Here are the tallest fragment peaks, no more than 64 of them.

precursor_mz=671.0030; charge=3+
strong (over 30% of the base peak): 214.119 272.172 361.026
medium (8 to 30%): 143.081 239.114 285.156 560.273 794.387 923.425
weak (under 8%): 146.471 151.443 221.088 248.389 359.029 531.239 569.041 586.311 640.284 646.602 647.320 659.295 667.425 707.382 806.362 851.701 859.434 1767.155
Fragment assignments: 272.172 [y_2], 214.119 [b_3], 794.387 [y_6], 285.156 [b_4], 923.425 [y_7], 143.081 [b_2], 647.320 [y_5], 859.434 [y_7-CH4SO]
Best match: AAAAVGYVGAGTVEFIM(+15.99)DPR (0.90)
Modifications: oxidation on M17 | Formula: C89H139N23O28S | Calculated monoisotopic mass: 2009.9881 Da | Species: Caenorhabditis elegans | Stretches of unproven order: V5-V13, I16-D18, P19-R20

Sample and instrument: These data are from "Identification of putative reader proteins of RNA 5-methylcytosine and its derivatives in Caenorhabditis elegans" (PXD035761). Species of origin: Caenorhabditis elegans. The sample: material: whole worm lysate, RNA bait pulldown; time: gravid adult; medium: NGM plates with E. coli HB101. The digest was prepared with trypsin. Measured on Q Exactive. Processing: isotope clusters collapsed and converted to charge 1; other peaks left as measured.